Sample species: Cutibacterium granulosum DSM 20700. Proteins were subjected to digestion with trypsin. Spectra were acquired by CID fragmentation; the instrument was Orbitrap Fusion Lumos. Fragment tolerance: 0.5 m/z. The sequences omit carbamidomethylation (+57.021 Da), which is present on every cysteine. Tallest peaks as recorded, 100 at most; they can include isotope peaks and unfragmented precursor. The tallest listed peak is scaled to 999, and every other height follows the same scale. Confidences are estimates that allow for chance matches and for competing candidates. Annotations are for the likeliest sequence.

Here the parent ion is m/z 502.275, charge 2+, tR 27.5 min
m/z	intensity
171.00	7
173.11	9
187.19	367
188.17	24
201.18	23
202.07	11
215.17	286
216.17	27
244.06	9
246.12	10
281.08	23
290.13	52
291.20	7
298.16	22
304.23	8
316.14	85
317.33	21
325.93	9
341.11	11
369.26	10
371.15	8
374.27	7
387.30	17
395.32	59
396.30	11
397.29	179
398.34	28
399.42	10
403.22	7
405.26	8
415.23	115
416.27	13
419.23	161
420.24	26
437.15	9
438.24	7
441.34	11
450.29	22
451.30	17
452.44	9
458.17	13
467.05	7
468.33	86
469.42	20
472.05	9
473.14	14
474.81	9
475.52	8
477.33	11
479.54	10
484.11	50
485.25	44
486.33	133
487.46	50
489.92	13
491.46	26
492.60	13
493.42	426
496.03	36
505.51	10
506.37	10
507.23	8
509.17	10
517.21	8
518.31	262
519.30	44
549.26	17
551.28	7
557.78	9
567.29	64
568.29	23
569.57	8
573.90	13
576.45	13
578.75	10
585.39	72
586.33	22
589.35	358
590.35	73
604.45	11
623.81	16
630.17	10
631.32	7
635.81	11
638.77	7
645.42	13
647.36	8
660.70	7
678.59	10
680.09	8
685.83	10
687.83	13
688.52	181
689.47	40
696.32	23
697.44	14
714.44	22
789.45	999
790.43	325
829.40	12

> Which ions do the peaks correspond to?
y2 (290.13) | y3 (419.23) | y4 (518.31) | y5 (589.35) | y6 (688.52) | y7 (789.45) | y7²⁺ (395.32) | b2 (215.17) | b3 (316.14) | b4 (415.23) | b5 (486.33) | b6 (585.39) | b7 (714.44) | b3-H2O (298.16) | b4-H2O (397.29) | b5-H2O (468.33) | b6-H2O (567.29) | a2 (187.19) | precursor-H2O²⁺ (493.42) | b4-H2O iso1 (398.34) | b4 iso1 (416.27) | y3 iso1 (420.24) | b5-H2O iso1 (469.42) | b5 iso1 (487.46) | y4 iso1 (519.30) | b6-H2O iso1 (568.29) | b6 iso1 (586.33) | y5 iso1 (590.35) | y6 iso1 (689.47) | y7 iso1 (790.43)

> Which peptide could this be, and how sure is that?
TITVAVEDR
Probability: 0.99
Close rivals: none in contention

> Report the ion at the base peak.
m/z 789.45 represents y7, namely the last 7 residues (TVAVEDR), charge 1+.